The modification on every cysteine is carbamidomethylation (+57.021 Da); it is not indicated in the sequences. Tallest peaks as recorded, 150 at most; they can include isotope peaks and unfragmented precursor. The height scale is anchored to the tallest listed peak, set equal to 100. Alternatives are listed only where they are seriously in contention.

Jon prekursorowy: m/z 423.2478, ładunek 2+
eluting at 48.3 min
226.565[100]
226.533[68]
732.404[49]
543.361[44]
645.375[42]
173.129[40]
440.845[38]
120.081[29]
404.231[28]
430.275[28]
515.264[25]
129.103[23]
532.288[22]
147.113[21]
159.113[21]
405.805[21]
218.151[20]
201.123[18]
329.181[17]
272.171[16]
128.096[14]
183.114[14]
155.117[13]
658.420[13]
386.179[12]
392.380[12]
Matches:
1. LSIQWAK (confidence 0.99)
Modifications: none | Elemental formula: C40H64N10O10 | Calculated monoisotopic mass: 844.4807 Da | Precursor mass error: +0.4 ppm | Neutral mass: 844.481 Da
Identified fragments: 147.113 (y1 +K), 218.151 (y2 +A), 404.231 (y3 +W), 532.288 (y4 +Q), 645.375 (y5 +I), 732.404 (y6 +S), 201.123 (b2 +LS), 129.103 (y1-H2O), 515.264 (y4-NH3), 183.114 (b2-H2O), 173.129 (a2), 329.181 (internal SIQ)

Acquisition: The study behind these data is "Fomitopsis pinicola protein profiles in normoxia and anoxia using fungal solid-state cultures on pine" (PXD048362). The sample comes from Fomitopsis pinicola. Enzyme: trypsin. The spectra were recorded on Orbitrap Exploris 480.